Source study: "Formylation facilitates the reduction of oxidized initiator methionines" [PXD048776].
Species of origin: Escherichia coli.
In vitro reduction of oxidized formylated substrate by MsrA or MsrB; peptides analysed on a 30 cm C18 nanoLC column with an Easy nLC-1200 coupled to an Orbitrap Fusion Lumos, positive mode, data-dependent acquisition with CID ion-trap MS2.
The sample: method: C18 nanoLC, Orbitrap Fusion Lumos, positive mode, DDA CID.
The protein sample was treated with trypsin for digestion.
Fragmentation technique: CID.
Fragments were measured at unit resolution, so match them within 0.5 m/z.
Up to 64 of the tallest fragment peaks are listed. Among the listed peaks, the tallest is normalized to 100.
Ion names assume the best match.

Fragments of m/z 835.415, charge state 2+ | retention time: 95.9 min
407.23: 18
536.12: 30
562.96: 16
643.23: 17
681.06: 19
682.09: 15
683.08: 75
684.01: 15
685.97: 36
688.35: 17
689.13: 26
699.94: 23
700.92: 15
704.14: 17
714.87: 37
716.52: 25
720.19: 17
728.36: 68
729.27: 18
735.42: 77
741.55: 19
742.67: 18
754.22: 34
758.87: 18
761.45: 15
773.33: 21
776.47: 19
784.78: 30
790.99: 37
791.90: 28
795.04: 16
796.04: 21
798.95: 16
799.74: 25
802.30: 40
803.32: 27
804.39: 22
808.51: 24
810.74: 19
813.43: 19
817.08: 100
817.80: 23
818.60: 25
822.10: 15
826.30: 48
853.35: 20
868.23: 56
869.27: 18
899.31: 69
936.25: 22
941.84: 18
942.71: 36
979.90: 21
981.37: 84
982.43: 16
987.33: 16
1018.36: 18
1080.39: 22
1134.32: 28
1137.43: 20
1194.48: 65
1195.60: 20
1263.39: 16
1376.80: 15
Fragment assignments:
407.23	y3 +LM[Oxidation]K
536.12	y4 +E
683.08	y5 +F
754.22	y6 +A
868.23	y7 +N
981.37	y8 +L
1080.39	y9 +V
1137.43	y10 +G
1194.48	y11 +G
699.94	y13^2+ +GF
735.42	y14^2+ +A
799.74	y15^2+ +E
689.13	b8
802.30	b9 +L
987.33	b11 +NA
1134.32	b12 +F
1263.39	b13 +E
899.31	b10-17
826.30	precursor-18^2+
684.01	y5 iso1
803.32	b9 iso1
869.27	y7 iso1
982.43	y8 iso1
1195.60	y11 iso1
Hits:
1) AEAGFGGVLNAFELM[Oxidation]K	almost certain
Chemical formula: C75H116N18O23S; Share of listed intensity explained: 47%; Cleavages seen: 12 of 15; From protein: Isocitrate lyase (aceA, P0A9G6); Protein positions: 158-173; Species: Escherichia coli; Cleavage: one end was not made by the enzyme